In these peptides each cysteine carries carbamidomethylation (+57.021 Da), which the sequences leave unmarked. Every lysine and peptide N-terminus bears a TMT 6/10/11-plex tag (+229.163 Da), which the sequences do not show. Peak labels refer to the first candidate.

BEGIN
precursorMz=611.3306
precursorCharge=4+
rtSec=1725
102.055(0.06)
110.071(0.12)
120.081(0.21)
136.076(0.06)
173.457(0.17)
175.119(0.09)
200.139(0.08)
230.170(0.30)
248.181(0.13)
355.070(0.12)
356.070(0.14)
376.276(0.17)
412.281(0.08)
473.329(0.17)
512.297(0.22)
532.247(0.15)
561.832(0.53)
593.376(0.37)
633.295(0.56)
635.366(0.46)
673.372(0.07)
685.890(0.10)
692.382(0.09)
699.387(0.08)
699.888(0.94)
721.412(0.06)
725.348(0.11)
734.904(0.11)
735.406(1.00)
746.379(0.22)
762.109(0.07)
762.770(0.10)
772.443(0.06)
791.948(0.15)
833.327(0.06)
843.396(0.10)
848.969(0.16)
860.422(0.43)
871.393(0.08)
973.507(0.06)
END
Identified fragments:
102.055: imm. E
120.081: imm. F
136.076: imm. Y
175.119: y1
230.170: cleaved tag
512.297: b5^2
532.247: y4
561.832: b6^2
633.295: y5
635.366: b7^2
699.888: b8^2
735.406: b9^2
746.379: y6
791.948: b10^2
843.396: y7-17
848.969: b11^2
860.422: y7
973.507: y8
Interpretation: GKYSEVFEAINITNNER - 99%
Modified residues: only the fixed ones; Chemical formula: C102[13C]8H174N26[15N]2O34; Calculated monoisotopic mass: 2441.2956 Da; Share of listed intensity explained: 69%; Backbone bonds with an ion: 10 of 16; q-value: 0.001; Source protein: Casein kinase II subunit alpha' (CSNK2A2, P19784); Position in protein: 49-65; Taxon: Homo sapiens; Stretches of unproven order: G1-E5, N14-E16

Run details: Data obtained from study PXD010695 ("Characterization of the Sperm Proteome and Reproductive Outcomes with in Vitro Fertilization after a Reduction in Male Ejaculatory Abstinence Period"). Source species: Homo sapiens. The sample: material: sperm from semen; clinical group: normal. For digestion, trypsin was used. MS2 spectra: HCD, acquired on Orbitrap Fusion.